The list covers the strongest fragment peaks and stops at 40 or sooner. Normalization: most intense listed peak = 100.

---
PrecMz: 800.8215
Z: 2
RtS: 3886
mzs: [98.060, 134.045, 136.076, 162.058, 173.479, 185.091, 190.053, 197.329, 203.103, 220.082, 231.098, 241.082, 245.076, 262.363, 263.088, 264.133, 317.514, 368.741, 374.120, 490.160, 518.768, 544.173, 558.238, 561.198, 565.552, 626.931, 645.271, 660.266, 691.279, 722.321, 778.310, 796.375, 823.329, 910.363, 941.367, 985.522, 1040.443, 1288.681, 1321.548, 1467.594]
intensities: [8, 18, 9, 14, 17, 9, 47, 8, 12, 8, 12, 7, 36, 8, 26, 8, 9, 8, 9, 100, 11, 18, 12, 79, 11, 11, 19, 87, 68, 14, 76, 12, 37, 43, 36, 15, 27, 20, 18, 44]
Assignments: y1+ +D at 134.045 | y2+ +E at 263.088 | y6+ at 691.279 | y7+ +S at 778.310 | y8+ +Y at 941.367 | y9+ +V at 1040.443 | b1+ +[Acetyl]-M[Oxidation] at 190.053 | b4+ +ENG at 490.160 | b5+ +A at 561.198 | b6+ +V at 660.266 | b7+ +Y at 823.329 | b8+ +S at 910.363 | b13+ at 1467.594 | y2-H2O+ at 245.076 | y3-H2O+ at 374.120 | b5-NH3+ at 544.173 | a1+ at 162.058 | internal-SP at 185.091 | internal-TT at 203.103 | internal-TE at 231.098 | internal-PTTEE at 558.238 | immonium Y at 136.076
Best candidate: [Acetyl]-M[Oxidation]ENGAVYSPTTEED
Certainty: secure
PTMs: acetylation on the N-terminus and oxidation on M1

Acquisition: The sample originates from Homo sapiens. Conditions of this sample: run type: fraction series; strain: SK-N-MC expressing HLA-A*02:01; material: cells; health: Ewing sarcoma; treatment: untreated; extract: HLA class I peptides (bb7.2 immunoprecipitation); fraction: 10. These peptides were analyzed without prior protease digestion. Mass spectrometer used: Orbitrap Fusion.